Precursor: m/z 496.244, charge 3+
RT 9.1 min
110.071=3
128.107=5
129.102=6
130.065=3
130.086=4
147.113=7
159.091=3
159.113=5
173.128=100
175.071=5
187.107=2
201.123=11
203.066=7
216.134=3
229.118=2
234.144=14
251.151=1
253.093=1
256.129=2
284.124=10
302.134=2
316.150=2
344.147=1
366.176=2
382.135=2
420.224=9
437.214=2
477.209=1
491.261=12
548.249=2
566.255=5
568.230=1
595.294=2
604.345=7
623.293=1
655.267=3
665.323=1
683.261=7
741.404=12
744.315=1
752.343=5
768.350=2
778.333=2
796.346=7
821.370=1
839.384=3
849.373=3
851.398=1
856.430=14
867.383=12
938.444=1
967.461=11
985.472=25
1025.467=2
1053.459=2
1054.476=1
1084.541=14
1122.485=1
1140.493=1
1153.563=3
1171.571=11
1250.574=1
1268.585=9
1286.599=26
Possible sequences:
#1 VTSDHINFDPVDK, 0.75
Precursor neutral mass: 1485.710 Da
Assignments: 147.113 [y1], 1084.541 [y9], 1286.599 [y11], 201.123 [b2], 129.102 [y1-H2O], 130.086 [y1-NH3], 1268.585 [y11-H2O], 173.128 [a2], 175.071 [internal SD-CO], 203.066 [internal SD], 251.151 [internal HI], 253.093 [internal DH], 366.176 [internal DHI], 110.071 [immonium H]

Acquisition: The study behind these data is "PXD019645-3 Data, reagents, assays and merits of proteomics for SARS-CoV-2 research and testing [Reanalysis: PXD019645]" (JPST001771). Sample details: material: cells. Peptides were produced with trypsin as the protease. The instrument was Orbitrap Fusion Lumos.